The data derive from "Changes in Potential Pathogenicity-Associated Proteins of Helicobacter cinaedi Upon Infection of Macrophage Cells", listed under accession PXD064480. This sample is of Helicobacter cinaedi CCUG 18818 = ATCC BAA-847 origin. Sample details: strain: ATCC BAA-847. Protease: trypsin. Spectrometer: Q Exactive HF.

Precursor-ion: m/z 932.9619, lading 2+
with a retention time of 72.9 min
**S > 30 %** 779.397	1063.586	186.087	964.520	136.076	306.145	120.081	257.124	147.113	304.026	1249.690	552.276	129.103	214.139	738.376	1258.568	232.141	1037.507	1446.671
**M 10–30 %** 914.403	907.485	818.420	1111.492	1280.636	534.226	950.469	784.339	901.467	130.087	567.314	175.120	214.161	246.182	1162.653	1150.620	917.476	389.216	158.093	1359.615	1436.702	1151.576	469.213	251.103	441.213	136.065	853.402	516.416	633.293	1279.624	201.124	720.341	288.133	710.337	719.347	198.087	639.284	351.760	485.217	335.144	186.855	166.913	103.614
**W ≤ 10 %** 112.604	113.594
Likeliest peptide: TGFYM(+15.99)SVVGKPDSYAVK
Match confidence: 99%
Elemental formula: C85H129N19O26S
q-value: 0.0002
Source protein: S-ribosylhomocysteine lyase (ygaG, A0AAI8QHG8)
Position in protein: 85-101
Neutral mass: 1863.909 Da
Order not shown by the fragments: T1-F3, P11-D12, S13-A15
Ion assignments:
ion	m/z
y1	147.113
y2	246.182
y5	567.314
y7	779.397
y8	907.485
y9	964.520
y10	1063.586
y11	1162.653
y12	1249.690
b3	306.145
b4	469.213
y1-H2O	129.103
y1-NH3	130.087
b3-H2O	288.133
b6-CH4SO	639.284
b7-H2O	784.339
a4	441.213
internal PDSYA	534.226
internal PDSYAV	633.293
immonium F	120.081
immonium Y	136.076